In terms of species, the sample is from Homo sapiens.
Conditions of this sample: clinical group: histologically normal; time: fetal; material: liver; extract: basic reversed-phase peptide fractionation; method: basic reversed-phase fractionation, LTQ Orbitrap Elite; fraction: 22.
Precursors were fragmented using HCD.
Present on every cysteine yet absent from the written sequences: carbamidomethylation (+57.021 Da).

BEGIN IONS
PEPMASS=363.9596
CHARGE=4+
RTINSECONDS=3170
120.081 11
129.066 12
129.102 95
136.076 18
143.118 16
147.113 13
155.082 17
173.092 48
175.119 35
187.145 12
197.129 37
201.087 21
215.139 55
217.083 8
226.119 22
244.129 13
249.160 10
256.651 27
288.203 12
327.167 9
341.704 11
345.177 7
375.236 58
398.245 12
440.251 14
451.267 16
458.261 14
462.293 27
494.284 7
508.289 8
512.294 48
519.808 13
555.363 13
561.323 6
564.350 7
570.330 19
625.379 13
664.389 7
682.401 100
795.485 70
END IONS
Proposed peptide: AEITDKLGLHSLR 0.99
PTMs: none; Mass error: -0.2 ppm; Intensity explained: 74%; Backbone bonds with an ion: 11 of 12
Peak identities: a2 (173.092) | y1 (175.119) | int. IT-CO (187.145) | int. IT-H2O (197.129) | b2 (201.087) | int. IT (215.139) | int. TD (217.083) | int. DK (244.129) | y4 2+ (256.651) | y2 (288.203) | int. TDK-H2O (327.167) | y6 2+ (341.704) | int. TDK (345.177) | y3 (375.236) | y7 2+ (398.245) | int. LHSL (451.267) | int. ITDK (458.261) | y8 2+ (462.293) | y4-H2O (494.284) | y4 (512.294) | y9 2+ (519.808) | y10-H2O 2+ (561.323) | y10 2+ (570.330) | y5 (625.379) | y6-H2O (664.389) | y6 (682.401) | y7 (795.485)